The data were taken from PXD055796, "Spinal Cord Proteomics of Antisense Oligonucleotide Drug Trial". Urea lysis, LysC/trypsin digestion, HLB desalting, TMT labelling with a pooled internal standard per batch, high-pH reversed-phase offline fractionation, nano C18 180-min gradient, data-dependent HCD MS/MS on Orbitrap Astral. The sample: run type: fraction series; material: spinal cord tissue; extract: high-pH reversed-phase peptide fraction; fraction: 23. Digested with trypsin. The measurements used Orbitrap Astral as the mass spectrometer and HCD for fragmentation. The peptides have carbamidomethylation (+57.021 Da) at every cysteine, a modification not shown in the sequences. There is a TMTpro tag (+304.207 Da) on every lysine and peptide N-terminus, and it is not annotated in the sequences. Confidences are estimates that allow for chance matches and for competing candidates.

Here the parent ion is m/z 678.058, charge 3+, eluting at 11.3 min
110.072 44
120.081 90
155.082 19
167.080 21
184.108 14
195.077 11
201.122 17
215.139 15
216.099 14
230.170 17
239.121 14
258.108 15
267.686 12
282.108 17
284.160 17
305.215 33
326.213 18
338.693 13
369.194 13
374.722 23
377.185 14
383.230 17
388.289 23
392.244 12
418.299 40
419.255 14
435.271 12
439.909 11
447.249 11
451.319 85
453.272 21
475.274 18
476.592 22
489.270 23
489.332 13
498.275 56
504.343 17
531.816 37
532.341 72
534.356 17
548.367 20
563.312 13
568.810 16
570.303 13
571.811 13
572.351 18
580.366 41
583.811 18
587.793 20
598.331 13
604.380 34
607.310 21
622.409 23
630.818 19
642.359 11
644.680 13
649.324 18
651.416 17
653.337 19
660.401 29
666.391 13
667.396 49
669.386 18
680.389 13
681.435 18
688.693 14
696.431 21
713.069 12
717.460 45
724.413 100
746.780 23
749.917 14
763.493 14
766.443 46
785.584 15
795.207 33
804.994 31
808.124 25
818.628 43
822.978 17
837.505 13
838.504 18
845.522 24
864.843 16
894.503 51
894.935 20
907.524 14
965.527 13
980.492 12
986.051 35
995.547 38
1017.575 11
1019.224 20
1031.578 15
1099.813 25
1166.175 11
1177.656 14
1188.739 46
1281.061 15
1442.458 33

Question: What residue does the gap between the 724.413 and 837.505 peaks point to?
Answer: Measured gap 113.092 versus residue mass 113.084: a match to leucine or isoleucine (L/I).

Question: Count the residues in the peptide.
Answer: Its length is 13 residues.

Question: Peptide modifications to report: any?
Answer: Yes, it carries deamidation on Q12.

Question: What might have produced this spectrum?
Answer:
- NLFSQTLSLGSQ[Deamidated]K (very strong, 99%)

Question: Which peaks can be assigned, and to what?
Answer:
| m/z | ion |
|---|---|
| 120.081 | immonium F |
| 305.215 | tag ion |
| 419.255 | b1 |
| 451.319 | y1 |
| 504.343 | a2 |
| 532.341 | b2 |
| 580.366 | y2 |
| 651.416 | a3 |
| 667.396 | y3 |
| 724.413 | y4 |
| 766.443 | b4 |
| 837.505 | y5 |
| 894.503 | b5 |
| 995.547 | b6 |
| 1177.656 | b8-H2O |

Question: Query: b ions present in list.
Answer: b1, b2, b4, b5 and b6.

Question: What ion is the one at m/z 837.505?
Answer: The annotation at m/z 837.505 is y5, which stands for the last 5 residues (LGSQK), charge 1+.